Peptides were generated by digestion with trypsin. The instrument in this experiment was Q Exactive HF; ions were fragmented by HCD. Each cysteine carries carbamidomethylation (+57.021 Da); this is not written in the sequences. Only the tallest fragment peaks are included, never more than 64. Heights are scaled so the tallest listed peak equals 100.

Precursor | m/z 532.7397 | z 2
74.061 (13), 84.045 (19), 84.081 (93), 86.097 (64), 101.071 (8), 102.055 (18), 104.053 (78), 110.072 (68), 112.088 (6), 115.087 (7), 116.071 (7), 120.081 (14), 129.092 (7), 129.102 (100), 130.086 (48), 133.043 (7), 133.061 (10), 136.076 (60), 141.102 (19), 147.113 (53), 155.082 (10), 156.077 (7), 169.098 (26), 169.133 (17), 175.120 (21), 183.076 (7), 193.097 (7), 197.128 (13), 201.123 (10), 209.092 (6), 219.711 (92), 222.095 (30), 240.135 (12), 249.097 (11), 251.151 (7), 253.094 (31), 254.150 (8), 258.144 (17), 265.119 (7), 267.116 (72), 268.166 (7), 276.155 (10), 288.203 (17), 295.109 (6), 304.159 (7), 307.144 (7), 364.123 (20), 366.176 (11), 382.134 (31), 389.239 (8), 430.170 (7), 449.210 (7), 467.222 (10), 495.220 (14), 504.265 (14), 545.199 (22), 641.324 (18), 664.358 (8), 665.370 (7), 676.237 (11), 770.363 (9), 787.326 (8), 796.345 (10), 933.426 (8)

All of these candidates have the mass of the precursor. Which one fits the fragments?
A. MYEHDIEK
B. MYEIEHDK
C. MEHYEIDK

A
Matched fragment ions of the b and y series: 10 for A, 6 for B and 4 for C.

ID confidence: near certain
Explained peaks:
84.045  imm E-H2O
84.081  imm K-NH3
86.097  imm L/I
102.055  imm E
104.053  imm M
110.072  imm H
129.102  y1-H2O
130.086  y1-NH3
136.076  imm Y
147.113  y1
258.144  y2-H2O
267.116  a2
276.155  y2
295.109  b2
364.123  internal EHD-H2O
366.176  internal HDI
382.134  internal EHD
389.239  y3
430.170  internal YEH
467.222  y7²⁺
495.220  internal EHDI
504.265  y4
545.199  internal YEHD
641.324  y5
676.237  b5
770.363  y6
933.426  y7